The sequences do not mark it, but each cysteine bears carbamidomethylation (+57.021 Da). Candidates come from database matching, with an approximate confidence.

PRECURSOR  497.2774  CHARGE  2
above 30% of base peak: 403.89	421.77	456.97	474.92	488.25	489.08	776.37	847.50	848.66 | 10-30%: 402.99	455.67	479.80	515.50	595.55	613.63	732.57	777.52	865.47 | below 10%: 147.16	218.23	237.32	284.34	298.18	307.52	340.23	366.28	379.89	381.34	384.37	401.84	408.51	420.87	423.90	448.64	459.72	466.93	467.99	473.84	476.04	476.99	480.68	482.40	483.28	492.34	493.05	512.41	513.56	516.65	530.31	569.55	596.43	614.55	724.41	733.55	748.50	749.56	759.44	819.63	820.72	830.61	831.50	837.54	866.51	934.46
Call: RINQTYAK, probability 99%
Theoretical neutral mass: 992.5403 Da
Mass error: -0.1 ppm
Explained intensity: 42%
Bond coverage: 7 of 7
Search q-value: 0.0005
Residues whose order the peaks leave open: none
Fragment ions: 147.16 y1 | 218.23 y2 | 366.28 b3-H2O | 381.34 y3 | 384.37 b3 | 482.40 y4 | 488.25 precursor-H2O++ | 512.41 b4 | 595.55 b5-H2O | 613.63 b5 | 614.55 b5 iso1 | 724.41 y6 | 748.50 a6 | 759.44 b6-NH3 | 776.37 b6 | 777.52 b6 iso1 | 830.61 b7-NH3 | 831.50 b7-NH3 iso1 | 837.54 y7 | 847.50 b7 | 848.66 b7 iso1

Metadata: Recorded for this sample: organism: Glycine max (soybean). The protein sample was treated with trypsin for digestion. These spectra were measured on LTQ Orbitrap. Fragment m/z values are accurate only to about 0.5.